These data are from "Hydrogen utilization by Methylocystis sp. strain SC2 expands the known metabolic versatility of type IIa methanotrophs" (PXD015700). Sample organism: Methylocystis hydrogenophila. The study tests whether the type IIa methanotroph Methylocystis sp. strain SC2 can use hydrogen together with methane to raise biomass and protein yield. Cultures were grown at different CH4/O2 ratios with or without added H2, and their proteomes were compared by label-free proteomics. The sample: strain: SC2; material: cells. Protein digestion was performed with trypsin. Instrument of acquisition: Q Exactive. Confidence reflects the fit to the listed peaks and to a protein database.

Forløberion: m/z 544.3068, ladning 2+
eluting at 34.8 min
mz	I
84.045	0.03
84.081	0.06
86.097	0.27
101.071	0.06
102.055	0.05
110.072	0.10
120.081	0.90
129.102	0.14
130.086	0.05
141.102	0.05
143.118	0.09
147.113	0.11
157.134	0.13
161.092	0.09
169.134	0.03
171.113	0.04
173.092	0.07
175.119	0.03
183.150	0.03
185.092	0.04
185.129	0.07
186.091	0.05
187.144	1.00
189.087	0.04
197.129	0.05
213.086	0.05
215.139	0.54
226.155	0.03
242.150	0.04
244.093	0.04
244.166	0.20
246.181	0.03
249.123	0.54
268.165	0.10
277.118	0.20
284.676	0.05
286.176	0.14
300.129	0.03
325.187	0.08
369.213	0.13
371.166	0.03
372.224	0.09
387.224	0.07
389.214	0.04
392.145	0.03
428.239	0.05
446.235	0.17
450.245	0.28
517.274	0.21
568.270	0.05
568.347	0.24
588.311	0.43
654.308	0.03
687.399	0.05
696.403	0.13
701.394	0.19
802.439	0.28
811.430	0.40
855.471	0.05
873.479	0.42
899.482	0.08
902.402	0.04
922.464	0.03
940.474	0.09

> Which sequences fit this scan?
TLATIAAGGNAK
Probability correct: 99%
Runners-up: -

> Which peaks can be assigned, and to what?
84.081 -> imm K-NH3, 86.097 -> imm L/I, 129.102 -> y1-H2O, 130.086 -> y1-NH3, 147.113 -> y1, 157.134 -> int(LA-CO), 173.092 -> int(AT), 185.129 -> int(LA), 187.144 -> a2, 197.129 -> b2-H2O, 215.139 -> b2, 268.165 -> b3-H2O, 286.176 -> b3, 300.129 -> int(AGGN), 369.213 -> b4-H2O, 387.224 -> b4, 389.214 -> y4, 428.239 -> y10-H2O(2+), 446.235 -> y5, 517.274 -> y6, 588.311 -> y7, 701.394 -> y8, 802.439 -> y9, 855.471 -> y10-H2O, 873.479 -> y10

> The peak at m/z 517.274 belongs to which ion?
That's y6 at m/z 517.274, in other words the last 6 residues (AGGNAK), charge 1+.

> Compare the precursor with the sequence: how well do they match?
We calculate m/z 544.3089, so the error is -3.9 ppm.